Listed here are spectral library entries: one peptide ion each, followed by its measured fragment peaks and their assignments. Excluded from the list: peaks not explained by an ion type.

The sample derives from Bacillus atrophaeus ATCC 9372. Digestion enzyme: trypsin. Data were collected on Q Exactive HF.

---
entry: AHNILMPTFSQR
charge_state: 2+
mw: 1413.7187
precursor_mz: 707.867
MZ: [110.072, 175.118, 181.108, 209.103, 228.133, 252.107, 305.134, 323.145, 408.234, 436.230, 549.312, 672.349, 680.351, 735.376, 866.412, 979.501, 1092.587, 1206.628]
relInt: [14, 13, 17, 100, 5, 6, 6, 62, 12, 28, 15, 8, 10, 72, 48, 68, 30, 66]
annotation: ["H immonium", "y1", "a2", "b2", "internal NI", "internal HN", "b3-H2O", "b3", "a4", "b4", "b5", "y11^2+", "b6", "y6", "y7", "y8", "y9", "y10"]
Conf.: confident

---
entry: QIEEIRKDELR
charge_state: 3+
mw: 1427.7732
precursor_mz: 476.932
MZ: [101.072, 102.055, 112.088, 175.119, 214.154, 224.139, 225.123, 241.080, 259.092, 288.202, 330.685, 353.182, 353.535, 354.165, 396.551, 408.738, 417.245, 434.243, 456.768, 465.280, 470.927, 471.260, 482.226, 497.768, 513.313, 520.796, 529.800, 532.271, 562.291, 585.317, 594.322, 642.353, 650.863, 660.367]
relInt: [2, 10, 1, 11, 14, 8, 6, 3, 4, 33, 1, 3, 2, 3, 3, 14, 14, 2, 3, 50, 99, 100, 8, 5, 2, 11, 31, 6, 7, 24, 96, 5, 9, 6]
annotation: ["a1", "E immonium", "R-NH3 immonium", "y1", "a2", "b2-H2O", "b2-NH3", "internal EE-H2O", "internal EE", "y2", "y5^2+", "b3-H2O", "y8^3+", "b3-NH3", "y9^3+", "y6^2+", "y3", "y10^3+", "y7-NH3^2+", "y7^2+", "precursor-H2O^3+", "precursor-NH3^3+", "b4-H2O", "b8-H2O^2+", "internal IRKD", "y8-H2O^2+", "y8^2+", "y4", "b9-H2O^2+", "y9-H2O^2+", "y9^2+", "y5-H2O", "y10^2+", "y5"]
Conf.: confident

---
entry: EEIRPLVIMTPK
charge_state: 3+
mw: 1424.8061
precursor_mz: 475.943
MZ: [101.107, 102.055, 104.053, 129.102, 130.086, 147.112, 183.149, 185.165, 211.142, 213.159, 217.136, 226.155, 231.097, 241.081, 244.165, 245.132, 255.637, 345.212, 354.164, 458.243, 510.266, 527.826, 571.330, 584.366, 589.336, 607.317, 688.402, 720.402, 738.413, 819.470, 837.474, 880.536, 898.532, 932.553]
relInt: [4, 15, 8, 29, 10, 24, 16, 7, 4, 5, 8, 20, 7, 10, 100, 7, 15, 30, 4, 27, 94, 13, 11, 14, 53, 5, 22, 69, 8, 45, 5, 5, 7, 7]
annotation: ["K immonium", "a1", "M immonium", "y1-H2O", "y1-NH3", "y1", "internal PL-CO", "internal LV-CO", "internal PL", "internal LV", "internal IM-CO", "y2-H2O", "a2", "b2-H2O", "y2", "internal IM", "b4-H2O^2+", "y3", "b3-H2O", "y4-H2O", "b4-H2O", "y9^2+", "y5-H2O", "y10^2+", "y5", "b5-H2O", "y6", "b6-H2O", "b6", "b7-H2O", "b7", "y8-H2O", "y8", "b8-H2O"]
Conf.: confident

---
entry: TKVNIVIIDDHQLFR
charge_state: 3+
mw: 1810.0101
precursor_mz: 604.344
MZ: [175.118, 185.165, 200.139, 212.139, 213.159, 214.118, 228.134, 230.150, 311.208, 322.184, 327.202, 329.218, 350.697, 408.212, 435.272, 440.284, 465.727, 522.263, 546.301, 556.349, 563.329, 578.808, 628.338, 628.845, 655.414, 700.387, 736.416, 741.902, 815.414, 930.442, 1043.526, 1156.605, 1255.675]
relInt: [32, 25, 36, 13, 16, 71, 41, 73, 10, 14, 97, 40, 12, 24, 21, 21, 15, 15, 12, 19, 32, 22, 29, 34, 20, 69, 78, 24, 28, 89, 100, 94, 44]
annotation: ["y1", "internal IV-CO", "internal NI-CO", "b2-H2O", "internal IV", "internal VN", "internal NI", "b2", "b3-H2O", "y2", "internal VNI", "b3", "y5^2+", "y6^2+", "y3", "internal NIVI", "y7^2+", "y8^2+", "y4-NH3", "b5", "y4", "y9^2+", "y10^2+", "y10^2+ isotope", "b6", "y5", "b13-H2O^2+", "y12^2+", "y6", "y7", "y8", "y9", "y10"]
Conf.: confident